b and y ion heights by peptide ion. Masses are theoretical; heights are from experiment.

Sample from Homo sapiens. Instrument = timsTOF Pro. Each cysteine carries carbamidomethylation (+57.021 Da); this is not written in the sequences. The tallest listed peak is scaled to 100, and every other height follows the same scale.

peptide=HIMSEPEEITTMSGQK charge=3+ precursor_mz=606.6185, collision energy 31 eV
251.150[52] <b2>,
332.193[68] <y3>,
382.191[69] <b3>,
412.684[61] <b7++>,
419.225[54] <y4>,
469.223[60] <b4>,
550.265[60] <y5>,
598.265[100] <b5>,
651.313[95] <y6>,
752.361[37] <y7>,
824.361[74] <b7>,
865.445[18] <y8>,
953.403[38] <b8>,
994.487[23] <y9>,
1066.487[7] <b9>,
1123.530[18] <y10>,
1167.535[34] <b10>,
1268.583[29] <b11>

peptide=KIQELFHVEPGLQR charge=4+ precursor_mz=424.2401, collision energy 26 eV
303.178[45] <y2>,
370.245[62] <b3>,
416.262[33] <y3>,
448.753[100] <b7++>,
473.283[48] <y4>,
498.287[34] <b8++>,
562.809[67] <b9++>,
570.336[55] <y5>,
598.333[39] <y10++>,
611.335[67] <b10++>,
699.378[10] <y6>,
759.440[35] <b6>,
760.417[29] <b13++>,
798.447[18] <y7>,
896.499[37] <b7>

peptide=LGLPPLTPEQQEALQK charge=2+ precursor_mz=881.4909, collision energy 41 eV
284.197[100] <b3>,
381.250[38] <b4>,
388.255[40] <y3>,
459.293[71] <y4>,
588.335[39] <y5>,
591.386[47] <b6>,
692.434[42] <b7>,
716.394[44] <y6>,
1070.548[30] <y9>,
1171.595[55] <y10>,
1174.647[17] <b11>,
1381.732[23] <y12>,
1478.785[20] <y13>